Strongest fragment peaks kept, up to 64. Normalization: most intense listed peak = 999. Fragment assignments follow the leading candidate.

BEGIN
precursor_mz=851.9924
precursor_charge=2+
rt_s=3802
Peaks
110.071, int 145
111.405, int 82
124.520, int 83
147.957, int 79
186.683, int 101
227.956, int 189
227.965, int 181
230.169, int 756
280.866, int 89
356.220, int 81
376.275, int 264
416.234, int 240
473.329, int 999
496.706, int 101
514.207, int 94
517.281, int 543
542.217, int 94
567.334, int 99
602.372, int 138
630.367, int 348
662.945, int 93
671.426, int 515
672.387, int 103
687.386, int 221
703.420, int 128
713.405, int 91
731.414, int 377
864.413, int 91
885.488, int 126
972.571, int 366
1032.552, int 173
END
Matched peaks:
mz,ion
376.275,y1
473.329,y2
671.426,y4
972.571,y7
416.234,b2
517.281,b3
630.367,b4
731.414,b5
885.488,b7
1032.552,b8
713.405,b5-18
602.372,a4
703.420,a5
230.169,tag ion
Best match: [TMT6plex]-ADTITPGFPTPK[TMT6plex] [0.99]
Modified residues: a TMT 6/10/11-plex tag on the N-terminus and a TMT 6/10/11-plex tag on K12; Molecular formula: C73[13C]8H129N15[15N]2O22; Calculated monoisotopic mass: 1701.9707 Da; Error: -0.3 ppm; Matched intensity: 72%; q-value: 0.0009; Protein match: Calpain-A (CalpA, Q11002); Species: Drosophila melanogaster; Stretches of unproven order: A1-D2, P6-G7, P9-T10

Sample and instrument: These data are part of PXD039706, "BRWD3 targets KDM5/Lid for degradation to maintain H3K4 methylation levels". The biological material was derived from Drosophila melanogaster. Experimental condition: material: embryos; time: 18-24 h after egg laying; extract: anti-HA immunoprecipitation; mixed conditions: BRWD3-HA IP and Oregon-R control IP, 3 replicates each. Enzyme used for proteolysis: trypsin. MS instrument: Orbitrap Fusion | fragmentation: HCD.